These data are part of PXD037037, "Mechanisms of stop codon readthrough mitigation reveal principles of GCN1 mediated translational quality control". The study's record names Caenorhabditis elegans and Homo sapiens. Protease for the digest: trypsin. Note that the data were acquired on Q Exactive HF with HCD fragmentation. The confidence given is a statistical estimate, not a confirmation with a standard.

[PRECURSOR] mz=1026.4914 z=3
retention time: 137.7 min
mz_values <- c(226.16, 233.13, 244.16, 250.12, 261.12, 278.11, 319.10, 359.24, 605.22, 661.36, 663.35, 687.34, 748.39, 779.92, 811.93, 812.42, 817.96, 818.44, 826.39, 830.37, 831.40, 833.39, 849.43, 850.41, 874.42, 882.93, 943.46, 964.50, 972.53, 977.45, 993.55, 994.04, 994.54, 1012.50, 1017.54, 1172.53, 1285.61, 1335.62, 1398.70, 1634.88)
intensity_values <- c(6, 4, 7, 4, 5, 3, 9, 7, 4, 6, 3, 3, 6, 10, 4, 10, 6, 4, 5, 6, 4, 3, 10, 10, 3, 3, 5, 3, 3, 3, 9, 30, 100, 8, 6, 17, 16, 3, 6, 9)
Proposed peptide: YPFTNNLPKPDDNYIIC[Carbamidomethyl]YTSGTTGTPK
ID confidence: fairly confident, 90%
Monoisotopic mass: 3076.4488 Da; Error: +1.2 ppm; Backbone bonds with an ion: 11 of 26; From protein: Long-chain-fatty-acid--CoA ligase (acs-5, Q9XWD1); Residues: 241-267; Residues whose order the peaks leave open: Y1-P2, T4-L7, P8-Y14, G21-T25, P26-K27
What each peak is: 226.16: y2-H2O; 233.13: a2; 244.16: y2; 261.12: b2; 605.22: int. PDDNY; 661.36: y7; 748.39: y8; 833.39: b7-NH3; 849.43: y9; 850.41: b7; 1012.50: y10; 1172.53: y11; 1285.61: y12; 1335.62: y24++; 1398.70: y13